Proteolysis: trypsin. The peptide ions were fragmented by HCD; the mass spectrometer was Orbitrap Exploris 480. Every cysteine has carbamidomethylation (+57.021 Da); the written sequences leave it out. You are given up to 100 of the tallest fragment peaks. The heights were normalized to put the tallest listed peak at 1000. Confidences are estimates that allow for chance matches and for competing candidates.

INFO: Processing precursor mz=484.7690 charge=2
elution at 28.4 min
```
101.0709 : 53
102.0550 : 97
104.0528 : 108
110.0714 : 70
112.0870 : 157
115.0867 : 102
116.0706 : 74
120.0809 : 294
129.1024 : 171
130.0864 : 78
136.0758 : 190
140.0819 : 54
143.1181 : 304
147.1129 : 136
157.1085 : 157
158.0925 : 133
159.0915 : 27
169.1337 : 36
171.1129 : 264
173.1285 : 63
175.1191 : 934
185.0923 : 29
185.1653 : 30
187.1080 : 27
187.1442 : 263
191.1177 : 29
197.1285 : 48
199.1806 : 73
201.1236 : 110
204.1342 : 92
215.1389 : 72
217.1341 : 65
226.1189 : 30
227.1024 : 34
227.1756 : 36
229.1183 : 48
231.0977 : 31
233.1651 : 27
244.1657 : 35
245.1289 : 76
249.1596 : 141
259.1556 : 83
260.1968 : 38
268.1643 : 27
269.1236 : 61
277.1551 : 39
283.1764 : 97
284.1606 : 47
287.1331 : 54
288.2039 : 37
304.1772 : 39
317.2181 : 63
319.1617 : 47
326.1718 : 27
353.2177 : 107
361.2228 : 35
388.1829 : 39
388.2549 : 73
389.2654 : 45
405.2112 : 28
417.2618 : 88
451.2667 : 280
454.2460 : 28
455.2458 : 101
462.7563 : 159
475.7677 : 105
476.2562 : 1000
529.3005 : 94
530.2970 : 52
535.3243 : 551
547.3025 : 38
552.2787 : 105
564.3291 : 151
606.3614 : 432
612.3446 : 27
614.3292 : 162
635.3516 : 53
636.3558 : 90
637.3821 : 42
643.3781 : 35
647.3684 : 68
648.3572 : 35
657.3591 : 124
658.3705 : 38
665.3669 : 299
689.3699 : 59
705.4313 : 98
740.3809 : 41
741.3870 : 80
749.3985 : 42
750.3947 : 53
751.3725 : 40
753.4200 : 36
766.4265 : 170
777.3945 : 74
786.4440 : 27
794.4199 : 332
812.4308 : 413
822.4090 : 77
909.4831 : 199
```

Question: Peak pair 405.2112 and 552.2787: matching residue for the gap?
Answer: The gap is 147.0675, which matches phenylalanine (F), residue mass 147.0684.

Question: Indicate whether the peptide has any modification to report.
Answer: No, there is none to report.

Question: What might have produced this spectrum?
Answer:
- RFIFTER [high]

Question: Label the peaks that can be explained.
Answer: 102.06 = imm. E, 112.09 = imm. R-NH3, 120.08 = imm. F, 157.11 = y1-H2O, 158.09 = y1-NH3, 175.12 = y1, 287.13 = y2-NH3, 304.18 = b2, 388.18 = y3-NH3, 389.27 = a3, 405.21 = y3, 417.26 = b3, 475.77 = precursor-H2O²⁺, 476.26 = precursor-NH3²⁺, 547.30 = b4-NH3, 552.28 = y4, 564.33 = b4, 647.37 = b5-H2O, 648.36 = b5-NH3, 766.43 = a6, 777.39 = b6-NH3, 794.42 = b6, 812.43 = y6